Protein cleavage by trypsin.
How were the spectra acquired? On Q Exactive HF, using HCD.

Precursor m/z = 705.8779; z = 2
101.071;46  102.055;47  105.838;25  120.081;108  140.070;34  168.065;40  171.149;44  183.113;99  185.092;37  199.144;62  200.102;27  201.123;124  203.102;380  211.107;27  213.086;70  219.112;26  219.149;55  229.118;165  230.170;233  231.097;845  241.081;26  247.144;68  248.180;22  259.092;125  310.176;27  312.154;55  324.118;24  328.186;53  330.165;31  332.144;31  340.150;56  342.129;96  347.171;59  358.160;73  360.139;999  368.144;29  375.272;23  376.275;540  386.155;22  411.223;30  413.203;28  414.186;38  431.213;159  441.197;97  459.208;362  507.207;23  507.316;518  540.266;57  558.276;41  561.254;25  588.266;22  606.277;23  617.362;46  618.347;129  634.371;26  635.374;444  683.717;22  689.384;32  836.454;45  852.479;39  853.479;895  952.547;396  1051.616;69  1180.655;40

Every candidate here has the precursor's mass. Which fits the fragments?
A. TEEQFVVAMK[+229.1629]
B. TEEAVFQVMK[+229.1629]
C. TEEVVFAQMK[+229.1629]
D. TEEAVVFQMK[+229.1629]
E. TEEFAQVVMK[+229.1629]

C = TEEVVFAQMK[+229.1629].

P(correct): 0.99
Fragment assignments:
360.14 b3
853.48 y5
231.10 b2
376.28 y1
507.32 y2
635.37 y3
952.55 y6
203.10 a2
459.21 b4
230.17 intact tag
229.12 internal EV
431.21 a4
618.35 y3-NH3
259.09 internal EE
201.12 internal EV-CO
120.08 Imm-F
441.20 b4-H2O
342.13 b3-H2O
358.16 internal EEV
213.09 b2-H2O
1051.62 y7
247.14 internal VF
199.14 internal VV
347.17 internal FAQ
540.27 b5-H2O
340.15 internal EEV-H2O
219.15 internal VF-CO
328.19 internal EVV
102.06 Imm-E
617.36 y3-H2O
101.07 Imm-Q
836.45 y5-NH3
171.15 internal VV-CO
558.28 b5
1180.66 y8
689.38 y4-NH3
332.14 a3
310.18 internal EVV-H2O
211.11 internal EV-H2O
200.10 internal AQ
241.08 internal EE-H2O
219.11 internal FA